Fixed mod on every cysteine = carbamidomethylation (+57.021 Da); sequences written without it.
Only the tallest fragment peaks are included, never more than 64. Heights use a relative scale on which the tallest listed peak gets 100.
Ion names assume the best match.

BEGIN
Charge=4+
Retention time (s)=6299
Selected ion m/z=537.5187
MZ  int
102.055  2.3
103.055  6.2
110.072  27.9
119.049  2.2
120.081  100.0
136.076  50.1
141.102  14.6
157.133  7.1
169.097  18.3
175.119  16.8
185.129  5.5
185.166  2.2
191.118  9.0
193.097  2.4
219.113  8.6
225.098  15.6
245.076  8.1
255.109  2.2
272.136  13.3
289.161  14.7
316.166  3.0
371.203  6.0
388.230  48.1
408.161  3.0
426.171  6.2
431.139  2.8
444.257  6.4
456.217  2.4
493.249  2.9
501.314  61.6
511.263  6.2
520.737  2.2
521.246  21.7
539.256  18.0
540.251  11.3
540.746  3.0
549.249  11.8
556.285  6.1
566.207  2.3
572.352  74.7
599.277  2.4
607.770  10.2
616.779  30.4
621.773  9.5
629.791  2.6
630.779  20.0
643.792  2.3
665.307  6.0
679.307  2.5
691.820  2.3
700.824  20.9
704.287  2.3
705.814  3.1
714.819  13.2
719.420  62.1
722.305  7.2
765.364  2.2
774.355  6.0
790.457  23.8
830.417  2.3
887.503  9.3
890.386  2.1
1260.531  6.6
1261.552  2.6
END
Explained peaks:
| m/z | ion |
|---|---|
| 102.06 | imm(E) |
| 110.07 | imm(H) |
| 120.08 | imm(F) |
| 136.08 | imm(Y) |
| 141.10 | PA-28 internal |
| 157.13 | AL-28 internal |
| 169.10 | PA internal |
| 175.12 | y1 |
| 185.13 | AL internal |
| 191.12 | AF-28 internal |
| 219.11 | AF internal |
| 225.10 | b2 |
| 245.08 | DE internal |
| 272.14 | y2-17 |
| 289.16 | y2 |
| 316.17 | PAF internal |
| 371.20 | y3-17 |
| 388.23 | y3 |
| 408.16 | b4-18 |
| 426.17 | b4 |
| 431.14 | DEEG internal |
| 444.26 | y8^2+ |
| 456.22 | b8^2+ |
| 501.31 | y4 |
| 511.26 | a5 |
| 520.74 | b9^2+ |
| 521.25 | b5-18 |
| 539.26 | b5 |
| 549.25 | b10^2+ |
| 572.35 | y5 |
| 621.77 | b11-18^2+ |
| 630.78 | b11^2+ |
| 679.31 | b12^2+ |
| 705.81 | b13-18^2+ |
| 714.82 | b13^2+ |
| 719.42 | y6 |
| 765.36 | b7-17 |
| 790.46 | y7 |
| 887.50 | y8 |
| 1260.53 | b11 |
Proposed peptide: HSNSIKDEEGYPAFALVNR (prob. 99%)
Modified residues: none | Calculated mass: 2146.0443 Da | Precursor error: +0.6 ppm | Backbone bonds with an ion: 14 of 18 | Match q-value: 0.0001 | Precursor neutral mass: 2146.046 Da

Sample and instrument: Enzyme used for proteolysis: trypsin. Instrument = Q Exactive.